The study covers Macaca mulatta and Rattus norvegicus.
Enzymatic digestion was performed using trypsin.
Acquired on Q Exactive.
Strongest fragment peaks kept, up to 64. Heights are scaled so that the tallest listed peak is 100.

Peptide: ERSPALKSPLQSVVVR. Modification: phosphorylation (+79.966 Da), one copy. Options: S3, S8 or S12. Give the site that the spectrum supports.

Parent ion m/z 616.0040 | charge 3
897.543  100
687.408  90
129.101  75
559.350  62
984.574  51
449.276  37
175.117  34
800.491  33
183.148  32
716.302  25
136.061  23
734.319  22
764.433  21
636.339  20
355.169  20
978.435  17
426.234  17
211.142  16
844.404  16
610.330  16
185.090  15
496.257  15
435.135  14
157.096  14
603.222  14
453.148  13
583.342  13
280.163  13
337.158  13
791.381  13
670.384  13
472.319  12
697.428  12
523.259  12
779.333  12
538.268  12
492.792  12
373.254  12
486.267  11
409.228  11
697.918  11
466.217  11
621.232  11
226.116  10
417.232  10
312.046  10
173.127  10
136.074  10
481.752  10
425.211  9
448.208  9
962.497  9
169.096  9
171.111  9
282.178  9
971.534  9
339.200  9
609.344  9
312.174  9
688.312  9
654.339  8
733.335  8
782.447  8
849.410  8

Assigned site S3: ERS[Phospho]PALKSPLQSVVVR. The evidence from b3 at 453.148, b6 at 734.319 and y9 at 984.574 fits S3 and not S8. Take y5 at 559.350, y6 at 687.408 and y8 at 897.543: this evidence fits S3 and not S12.

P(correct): 0.99
Fragment assignments:
  175.117 y1
  373.254 y3
  472.319 y4
  559.350 y5
  687.408 y6
  800.491 y7
  897.543 y8
  449.276 y8++
  984.574 y9
  492.792 y9++
  697.428 y13++
  453.148 b3
  621.232 b5
  734.319 b6
  670.384 y6-NH3
  355.169 b3-H3PO4
  435.135 b3-H2O
  523.259 b5-H3PO4
  603.222 b5-H2O
  636.339 b6-H3PO4
  716.302 b6-H2O
  764.433 b7-H3PO4
  844.404 b7-H2O
  426.234 b8-H3PO4++
  466.217 b8-H2O++
  583.342 prec-H3PO4+++
  157.096 internal SP-CO
  169.096 internal PA
  183.148 internal PL-CO
  185.090 internal SP
  211.142 internal PL
  282.178 internal PAL
  339.200 internal PLQ